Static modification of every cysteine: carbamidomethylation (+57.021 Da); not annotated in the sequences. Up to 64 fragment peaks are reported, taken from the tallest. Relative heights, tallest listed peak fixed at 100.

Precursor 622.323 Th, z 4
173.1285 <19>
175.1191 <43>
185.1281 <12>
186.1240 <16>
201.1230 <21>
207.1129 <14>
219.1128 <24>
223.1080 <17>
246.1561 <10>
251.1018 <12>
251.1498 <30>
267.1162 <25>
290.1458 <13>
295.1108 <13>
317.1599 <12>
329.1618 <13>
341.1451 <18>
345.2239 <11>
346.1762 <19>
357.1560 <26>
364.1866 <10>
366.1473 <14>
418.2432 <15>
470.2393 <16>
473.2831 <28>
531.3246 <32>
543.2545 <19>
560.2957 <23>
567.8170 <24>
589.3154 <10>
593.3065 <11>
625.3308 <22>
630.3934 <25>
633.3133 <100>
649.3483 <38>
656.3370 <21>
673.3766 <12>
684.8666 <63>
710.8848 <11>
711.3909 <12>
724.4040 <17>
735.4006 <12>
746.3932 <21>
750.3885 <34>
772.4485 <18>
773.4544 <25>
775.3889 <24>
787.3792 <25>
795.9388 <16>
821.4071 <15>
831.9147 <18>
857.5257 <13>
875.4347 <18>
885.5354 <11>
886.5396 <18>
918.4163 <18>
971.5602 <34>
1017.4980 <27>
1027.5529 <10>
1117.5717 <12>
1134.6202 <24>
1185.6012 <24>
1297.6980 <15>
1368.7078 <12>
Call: LHYEIMMVVGKPAGDVICQVAR
Confidence: 0.99
Not ruled out: none close
Formula: C109H180N30O30S3
Theoretical neutral mass: 2485.2644 Da
Matched intensity: 33%
Cleavages seen: 14 of 21
Annotation: 175.1191 = y1; 246.1561 = y2; 345.2239 = y3; 473.2831 = y4; 633.3133 = y5; 317.1599 = y5²⁺; 746.3932 = y6; 1185.6012 = y11; 593.3065 = y11²⁺; 735.4006 = y14²⁺; 251.1498 = b2; 543.2545 = b4; 656.3370 = b5; 787.3792 = b6; 918.4163 = b7; 1017.4980 = b8; 821.4071 = b15²⁺; 341.1451 = internal PAGD

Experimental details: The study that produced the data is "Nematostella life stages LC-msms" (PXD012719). The sample derives from Nematostella vectensis. The proteins had been digested by trypsin. Mass spectrometer Q Exactive, fragmentation HCD.